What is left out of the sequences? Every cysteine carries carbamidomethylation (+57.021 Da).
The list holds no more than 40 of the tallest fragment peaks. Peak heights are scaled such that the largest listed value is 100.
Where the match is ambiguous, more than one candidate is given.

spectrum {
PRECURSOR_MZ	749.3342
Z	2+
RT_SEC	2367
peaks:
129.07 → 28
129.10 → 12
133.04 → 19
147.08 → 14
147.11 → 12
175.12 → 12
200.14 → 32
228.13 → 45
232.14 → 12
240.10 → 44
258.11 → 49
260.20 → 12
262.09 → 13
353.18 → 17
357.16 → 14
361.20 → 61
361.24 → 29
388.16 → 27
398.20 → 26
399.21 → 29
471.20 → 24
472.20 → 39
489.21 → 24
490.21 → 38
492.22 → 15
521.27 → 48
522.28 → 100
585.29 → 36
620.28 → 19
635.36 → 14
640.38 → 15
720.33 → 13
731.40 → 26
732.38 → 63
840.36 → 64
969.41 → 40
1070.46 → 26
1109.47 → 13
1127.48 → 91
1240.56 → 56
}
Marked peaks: {"175.12": "y1", "232.14": "y2", "492.22": "y4", "620.28": "y5", "840.36": "y7", "969.41": "y8", "1070.46": "y9", "1127.48": "y10", "1240.56": "y11", "258.11": "b2", "1109.47": "y10-H2O", "240.10": "b2-H2O", "353.18": "b3-H2O"}
Putative IDs:
  EQLGTEGYQEMGR, 70%
  EQIGTEGYQEMGR, 30%
These differ only by I and L, which have the same mass.
Neutral mass: 1496.654 Da

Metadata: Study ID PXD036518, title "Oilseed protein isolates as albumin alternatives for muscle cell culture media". Recorded for this sample: organism: Glycine max; material: soybean protein isolate; extract: alkaline extraction, acid precipitation, soluble at pH 7.2, ultrafiltration 3 kDa. Protease: trypsin. Instrument: Orbitrap Exploris 480, HCD.